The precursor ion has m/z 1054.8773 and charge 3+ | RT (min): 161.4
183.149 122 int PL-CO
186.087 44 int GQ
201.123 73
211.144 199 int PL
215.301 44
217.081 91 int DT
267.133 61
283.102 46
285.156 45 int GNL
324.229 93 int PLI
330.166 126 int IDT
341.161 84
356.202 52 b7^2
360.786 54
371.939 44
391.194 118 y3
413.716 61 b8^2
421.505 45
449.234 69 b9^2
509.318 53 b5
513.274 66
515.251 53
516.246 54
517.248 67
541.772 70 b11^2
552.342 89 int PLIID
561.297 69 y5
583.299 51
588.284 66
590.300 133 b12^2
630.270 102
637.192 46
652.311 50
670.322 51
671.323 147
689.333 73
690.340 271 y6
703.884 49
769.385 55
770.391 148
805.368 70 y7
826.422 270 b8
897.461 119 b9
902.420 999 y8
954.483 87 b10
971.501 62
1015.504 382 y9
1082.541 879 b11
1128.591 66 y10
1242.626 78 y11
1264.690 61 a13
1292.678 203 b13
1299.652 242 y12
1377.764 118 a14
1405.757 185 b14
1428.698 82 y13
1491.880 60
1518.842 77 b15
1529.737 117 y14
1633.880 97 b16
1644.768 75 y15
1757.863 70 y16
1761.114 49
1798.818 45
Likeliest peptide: RPAALMADAGQPLIIDTEGNLLPDEAVSER - 0.99
Chemical formula: C135H224N38O47S | Calculated mass: 3161.6027 Da | Error: +2.3 ppm | Explained intensity: 77% | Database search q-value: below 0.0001 | Species: Chlorobaculum tepidum

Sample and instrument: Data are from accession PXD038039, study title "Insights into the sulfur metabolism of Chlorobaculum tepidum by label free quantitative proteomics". The sample was obtained from Chlorobaculum tepidum TLS. The sample: material: whole cell lysate; time: 20 hours post incubation. The proteins were cleaved with trypsin. The peptide ions were fragmented by HCD.